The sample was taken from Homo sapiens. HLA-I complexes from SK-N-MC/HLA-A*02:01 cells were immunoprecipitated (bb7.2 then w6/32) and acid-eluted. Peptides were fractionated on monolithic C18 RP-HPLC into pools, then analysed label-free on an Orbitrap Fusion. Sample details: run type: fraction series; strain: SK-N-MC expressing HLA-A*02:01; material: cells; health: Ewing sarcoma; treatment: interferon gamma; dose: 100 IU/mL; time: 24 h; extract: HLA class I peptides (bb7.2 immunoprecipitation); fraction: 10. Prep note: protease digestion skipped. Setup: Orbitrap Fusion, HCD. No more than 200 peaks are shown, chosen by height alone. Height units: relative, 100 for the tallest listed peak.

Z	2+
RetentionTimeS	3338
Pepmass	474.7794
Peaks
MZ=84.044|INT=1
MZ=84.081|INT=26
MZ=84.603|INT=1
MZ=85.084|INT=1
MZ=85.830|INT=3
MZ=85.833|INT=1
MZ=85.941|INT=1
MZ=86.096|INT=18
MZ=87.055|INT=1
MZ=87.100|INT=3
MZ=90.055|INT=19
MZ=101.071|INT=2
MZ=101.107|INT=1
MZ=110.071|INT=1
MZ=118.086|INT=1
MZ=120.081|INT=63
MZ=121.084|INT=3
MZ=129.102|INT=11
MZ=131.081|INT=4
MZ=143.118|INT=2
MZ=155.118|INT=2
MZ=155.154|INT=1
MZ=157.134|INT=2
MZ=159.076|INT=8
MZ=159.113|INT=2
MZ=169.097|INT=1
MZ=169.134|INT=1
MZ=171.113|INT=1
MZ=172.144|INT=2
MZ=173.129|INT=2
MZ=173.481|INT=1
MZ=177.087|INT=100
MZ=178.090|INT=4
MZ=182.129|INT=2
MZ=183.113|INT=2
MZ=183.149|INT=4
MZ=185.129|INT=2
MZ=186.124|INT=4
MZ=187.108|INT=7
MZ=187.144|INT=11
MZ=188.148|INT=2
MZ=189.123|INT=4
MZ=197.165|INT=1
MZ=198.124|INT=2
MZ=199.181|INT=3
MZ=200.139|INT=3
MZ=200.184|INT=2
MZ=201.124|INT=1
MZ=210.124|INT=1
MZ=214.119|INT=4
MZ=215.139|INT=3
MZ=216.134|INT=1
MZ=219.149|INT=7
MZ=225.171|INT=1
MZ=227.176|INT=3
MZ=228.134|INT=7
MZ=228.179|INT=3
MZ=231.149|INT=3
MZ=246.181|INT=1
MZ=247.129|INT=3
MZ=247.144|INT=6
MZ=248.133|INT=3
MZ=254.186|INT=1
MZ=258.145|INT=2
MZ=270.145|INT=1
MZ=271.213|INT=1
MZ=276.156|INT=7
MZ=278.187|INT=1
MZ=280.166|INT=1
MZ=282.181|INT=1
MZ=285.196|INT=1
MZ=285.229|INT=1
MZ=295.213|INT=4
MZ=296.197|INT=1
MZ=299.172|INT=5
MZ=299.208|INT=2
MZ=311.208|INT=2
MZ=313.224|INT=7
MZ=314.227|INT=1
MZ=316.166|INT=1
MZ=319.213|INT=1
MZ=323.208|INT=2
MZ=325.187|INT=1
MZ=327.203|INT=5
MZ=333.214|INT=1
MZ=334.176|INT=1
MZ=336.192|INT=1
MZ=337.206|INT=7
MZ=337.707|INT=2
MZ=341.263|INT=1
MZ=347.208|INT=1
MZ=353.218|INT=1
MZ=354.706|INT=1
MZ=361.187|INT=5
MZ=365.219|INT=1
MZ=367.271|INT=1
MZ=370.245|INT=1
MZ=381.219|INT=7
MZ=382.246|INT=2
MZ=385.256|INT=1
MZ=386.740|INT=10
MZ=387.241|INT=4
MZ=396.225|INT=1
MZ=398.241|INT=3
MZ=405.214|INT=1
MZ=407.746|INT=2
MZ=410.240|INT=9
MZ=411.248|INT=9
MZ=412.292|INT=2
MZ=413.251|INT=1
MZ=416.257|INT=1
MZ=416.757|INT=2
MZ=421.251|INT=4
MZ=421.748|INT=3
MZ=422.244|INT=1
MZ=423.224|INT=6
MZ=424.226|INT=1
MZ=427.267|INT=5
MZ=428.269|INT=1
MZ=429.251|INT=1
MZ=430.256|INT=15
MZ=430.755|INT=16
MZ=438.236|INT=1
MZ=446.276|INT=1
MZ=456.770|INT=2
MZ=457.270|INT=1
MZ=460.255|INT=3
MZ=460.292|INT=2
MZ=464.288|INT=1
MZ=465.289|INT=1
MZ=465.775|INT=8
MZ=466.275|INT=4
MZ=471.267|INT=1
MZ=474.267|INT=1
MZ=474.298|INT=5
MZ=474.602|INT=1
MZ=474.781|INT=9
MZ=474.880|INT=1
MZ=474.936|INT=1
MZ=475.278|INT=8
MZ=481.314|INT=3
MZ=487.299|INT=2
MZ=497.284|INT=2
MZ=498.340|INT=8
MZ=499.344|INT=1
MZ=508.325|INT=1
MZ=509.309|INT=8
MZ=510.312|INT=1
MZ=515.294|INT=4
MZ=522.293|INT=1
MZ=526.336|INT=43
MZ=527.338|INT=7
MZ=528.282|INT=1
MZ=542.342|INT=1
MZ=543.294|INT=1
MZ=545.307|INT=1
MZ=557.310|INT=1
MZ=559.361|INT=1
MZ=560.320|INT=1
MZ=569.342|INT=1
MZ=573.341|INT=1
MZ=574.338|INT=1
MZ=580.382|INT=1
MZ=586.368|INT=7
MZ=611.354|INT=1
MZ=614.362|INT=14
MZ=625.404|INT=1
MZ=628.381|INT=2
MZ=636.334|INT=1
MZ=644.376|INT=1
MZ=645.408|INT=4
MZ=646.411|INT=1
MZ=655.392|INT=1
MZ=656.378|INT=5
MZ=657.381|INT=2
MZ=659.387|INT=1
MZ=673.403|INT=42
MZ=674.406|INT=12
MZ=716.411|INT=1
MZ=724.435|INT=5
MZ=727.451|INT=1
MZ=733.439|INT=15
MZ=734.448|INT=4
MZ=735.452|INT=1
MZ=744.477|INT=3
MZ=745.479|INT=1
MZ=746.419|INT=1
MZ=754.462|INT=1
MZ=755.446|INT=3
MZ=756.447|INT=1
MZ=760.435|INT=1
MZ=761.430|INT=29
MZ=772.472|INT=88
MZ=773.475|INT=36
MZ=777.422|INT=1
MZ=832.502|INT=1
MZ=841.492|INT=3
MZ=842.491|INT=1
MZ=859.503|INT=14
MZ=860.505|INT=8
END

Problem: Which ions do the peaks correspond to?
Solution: 90.055 y1, 177.087 y2, 276.156 y3, 423.224 y4, 522.293 y5, 636.334 y6, 200.139 b2, 313.224 b3, 427.267 b4, 526.336 b5, 673.403 b6, 337.206 b6++, 772.472 b7, 386.740 b7++, 859.503 b8, 430.256 b8++, 159.076 y2-H2O, 258.145 y3-H2O, 405.214 y4-H2O, 182.129 b2-H2O, 183.113 b2-NH3, 295.213 b3-H2O, 296.197 b3-NH3, 410.240 b4-NH3, 508.325 b5-H2O, 509.309 b5-NH3, 655.392 b6-H2O, 656.378 b6-NH3, 754.462 b7-H2O, 755.446 b7-NH3, 841.492 b8-H2O, 421.251 b8-H2O++, 101.107 a1, 172.144 a2, 285.229 a3, 498.340 a5, 645.408 a6, 744.477 a7, 465.775 prec-H2O++, 474.781 prec++, 157.134 internal-AI-CO, 159.113 internal-VS-CO, 169.097 internal-VS-H2O, 185.129 internal-AI, 186.124 internal-NV-CO, 187.108 internal-VS, 214.119 internal-NV, 219.149 internal-VF-CO, 228.134 internal-IN, 247.144 internal-VF, 299.172 internal-AIN, 316.166 internal-FVS-H2O, 327.203 internal-INV, 334.176 internal-FVS, 361.187 internal-NVF, 398.241 internal-AINV, 460.255 internal-NVFV, 84.081 imm K-NH3, 86.096 imm L/I, 87.055 imm N, 120.081 imm F, 85.084 imm K-NH3 isotope, 87.100 imm L/I isotope, 121.084 imm F isotope, 178.090 y2 isotope, 314.227 b3 isotope, 337.707 b6++ isotope, 387.241 b7++ isotope, 424.226 y4 isotope, 428.269 b4 isotope, 430.755 b8++ isotope, 466.275 prec-H2O++ isotope, 499.344 a5 isotope, 510.312 b5-NH3 isotope, 527.338 b5 isotope, 646.411 a6 isotope, 657.381 b6-NH3 isotope, 674.406 b6 isotope, 745.479 a7 isotope, 756.447 b7-NH3 isotope, 773.475 b7 isotope, 842.491 b8-H2O isotope, 860.505 b8 isotope

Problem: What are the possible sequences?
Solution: KAINVFVSA, secure

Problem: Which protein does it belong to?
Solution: Programmed cell death protein 10 (PDCD10, Q9BUL8), residues 186 to 194.